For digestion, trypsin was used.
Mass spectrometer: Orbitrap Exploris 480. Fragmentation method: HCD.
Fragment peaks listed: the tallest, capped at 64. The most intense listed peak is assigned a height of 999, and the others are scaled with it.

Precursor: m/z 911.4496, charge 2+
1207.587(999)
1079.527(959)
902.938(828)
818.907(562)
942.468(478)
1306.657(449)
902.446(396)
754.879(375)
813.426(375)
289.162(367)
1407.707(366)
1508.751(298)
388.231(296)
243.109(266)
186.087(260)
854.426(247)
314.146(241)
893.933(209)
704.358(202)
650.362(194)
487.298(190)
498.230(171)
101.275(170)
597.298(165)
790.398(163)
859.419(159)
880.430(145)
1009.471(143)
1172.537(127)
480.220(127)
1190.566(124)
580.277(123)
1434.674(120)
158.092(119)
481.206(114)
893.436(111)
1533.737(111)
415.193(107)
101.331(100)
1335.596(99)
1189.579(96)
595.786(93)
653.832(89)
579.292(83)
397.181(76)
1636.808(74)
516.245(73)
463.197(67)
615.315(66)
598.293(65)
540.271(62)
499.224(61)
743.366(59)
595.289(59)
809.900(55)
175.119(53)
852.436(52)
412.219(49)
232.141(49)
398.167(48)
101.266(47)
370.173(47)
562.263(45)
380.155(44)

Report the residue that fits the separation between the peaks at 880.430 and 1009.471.
The residue mass of glutamate (E) is 129.043, which matches the gap of 129.041.

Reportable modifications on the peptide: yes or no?
Negative.

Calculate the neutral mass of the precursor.
A neutral mass of 1820.885 Da follows from (m/z − 1.00728) × 2.

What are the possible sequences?
NAGATTVQHEYYVVGGR
Conf.: very strong
Also possible: none

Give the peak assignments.
1207.587: y10; 1079.527: y9; 902.938: precursor-NH3²⁺; 818.907: y15²⁺; 942.468: y8; 1306.657: y11; 902.446: precursor-H2O²⁺; 754.879: y13²⁺; 813.426: y7; 289.162: y3; 1407.707: y12; 1508.751: y13; 388.231: y4; 243.109: b3; 186.087: b2; 854.426: y16²⁺; 314.146: b4; 704.358: y12²⁺; 650.362: y6; 487.298: y5; 498.230: b6-H2O; 597.298: b7-H2O; 790.398: y14²⁺; 880.430: b9; 1009.471: b10; 1172.537: b11; 1190.566: y10-NH3; 1434.674: b13; 158.092: a2; 1533.737: b14; 415.193: b5; 1335.596: b12; 1189.579: y10-H2O; 595.786: y10-NH3²⁺; 653.832: y11²⁺; 397.181: b5-H2O; 1636.808: y15; 516.245: b6; 615.315: b7; 540.271: y9²⁺; 743.366: b8; 595.289: y10-H2O²⁺; 809.900: y15-H2O²⁺; 175.119: y1; 852.436: a9; 232.141: y2; 398.167: b5-NH3